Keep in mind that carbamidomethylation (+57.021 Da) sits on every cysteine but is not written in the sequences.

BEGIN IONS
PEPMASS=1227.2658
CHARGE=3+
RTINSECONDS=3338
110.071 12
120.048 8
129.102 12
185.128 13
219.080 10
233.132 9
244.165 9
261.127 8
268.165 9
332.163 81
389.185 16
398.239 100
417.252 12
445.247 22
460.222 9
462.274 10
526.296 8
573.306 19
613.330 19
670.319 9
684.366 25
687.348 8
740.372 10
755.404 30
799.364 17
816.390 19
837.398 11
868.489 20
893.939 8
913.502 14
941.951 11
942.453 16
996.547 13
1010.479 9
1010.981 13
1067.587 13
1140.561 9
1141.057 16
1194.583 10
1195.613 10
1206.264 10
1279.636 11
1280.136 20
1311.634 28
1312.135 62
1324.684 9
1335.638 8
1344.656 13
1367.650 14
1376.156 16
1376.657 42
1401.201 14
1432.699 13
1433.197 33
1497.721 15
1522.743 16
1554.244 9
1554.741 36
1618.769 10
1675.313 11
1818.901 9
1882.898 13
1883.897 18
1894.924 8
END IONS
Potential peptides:
  LAM(+15.99)LQNELEGLGDIFHPM(+15.99)NAEEQAQLAASQPGPK, almost certain, 99%
Mods: oxidation on M3 and oxidation on M18
Backbone bonds with an ion: 22 of 33
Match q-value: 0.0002
From protein: Perilipin-4 (PLIN4, Q96Q06)
Location: 1149-1182
Species: Homo sapiens
Observed mass: 3678.776 Da
Peaks accounted for: [(110.071, "H immonium"), (129.102, "y1-H2O"), (185.128, "b2"), (219.080, "internal AM(+15.99)"), (233.132, "internal M(+15.99)L-CO"), (244.165, "y2"), (261.127, "internal M(+15.99)L"), (268.165, "b3-CH4SO"), (332.163, "b3"), (389.185, "internal M(+15.99)LQ"), (398.239, "y4"), (417.252, "a4"), (445.247, "b4"), (460.222, "internal AM(+15.99)LQ"), (526.296, "y5"), (573.306, "b5"), (613.330, "y6"), (670.319, "b6-NH3"), (684.366, "y7"), (687.348, "b6"), (755.404, "y8"), (799.364, "b7-NH3"), (816.390, "b7"), (868.489, "y9"), (941.951, "y18^2+"), (942.453, "y18^2+ M+1"), (996.547, "y10"), (1010.479, "y19^2+"), (1010.981, "y19^2+ M+1"), (1067.587, "y11"), (1140.561, "y21^2+"), (1141.057, "y21^2+ M+1"), (1279.636, "y25-CH4SO^2+"), (1280.136, "y25-CH4SO^2+ M+1"), (1311.634, "y25^2+"), (1312.135, "y25^2+ M+1"), (1324.684, "y13"), (1367.650, "y26-NH3^2+"), (1376.156, "y26^2+"), (1376.657, "y26^2+ M+1"), (1432.699, "y27^2+"), (1433.197, "y27^2+ M+1"), (1554.244, "y29^2+"), (1818.901, "y18-CH4SO"), (1882.898, "y18"), (1883.897, "y18 M+1"), (1894.924, "b17")]

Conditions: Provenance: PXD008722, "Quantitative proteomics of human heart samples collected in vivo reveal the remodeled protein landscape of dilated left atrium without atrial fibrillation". The analysed material came from Homo sapiens. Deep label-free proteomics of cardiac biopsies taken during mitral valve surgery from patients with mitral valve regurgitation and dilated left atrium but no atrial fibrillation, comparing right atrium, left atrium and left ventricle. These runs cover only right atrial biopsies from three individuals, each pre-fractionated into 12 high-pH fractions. Protease used: trypsin. For these measurements the instrument was Q Exactive and fragmentation was done by HCD.